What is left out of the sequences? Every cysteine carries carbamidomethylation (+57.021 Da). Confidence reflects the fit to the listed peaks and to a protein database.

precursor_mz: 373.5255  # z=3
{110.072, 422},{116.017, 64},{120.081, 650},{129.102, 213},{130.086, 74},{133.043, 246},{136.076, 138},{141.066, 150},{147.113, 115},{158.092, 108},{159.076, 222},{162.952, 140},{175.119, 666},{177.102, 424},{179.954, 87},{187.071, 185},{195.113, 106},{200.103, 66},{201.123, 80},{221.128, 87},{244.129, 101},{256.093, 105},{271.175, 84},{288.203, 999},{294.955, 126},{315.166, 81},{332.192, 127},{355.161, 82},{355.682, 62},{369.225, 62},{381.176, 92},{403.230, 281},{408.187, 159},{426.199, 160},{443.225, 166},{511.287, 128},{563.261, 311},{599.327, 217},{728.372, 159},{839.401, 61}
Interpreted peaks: y1 +R (175.12), y2 +L (288.20), y3 +D (403.23), y4 +C (563.26), b2 +KD (244.13), b3 +A (315.17), b4 +Q (443.23), y1-NH3 (158.09), y2-NH3 (271.18), b4-NH3 (426.20), imm C(cam) (133.04)
Assignment: KDAQICDLR [very high]
Mods: only the fixed ones | Calculated monoisotopic mass: 1117.5550 Da | Share of listed intensity explained: 41% | Cleavages seen: 7 of 8 | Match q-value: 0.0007 | Observed mass: 1117.555 Da

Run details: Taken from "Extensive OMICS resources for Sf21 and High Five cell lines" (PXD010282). Species in the dataset: Spodoptera frugiperda and Trichoplusia ni. Sample details: strain: Sf21; material: cells; extract: tryptic peptides, high pH reversed-phase prefractionated; method: MaxQuant Andromeda peak list, HCD FTMS. Digestion of the proteins employed trypsin. Charge deconvolution was applied to those fragments whose charge was readable.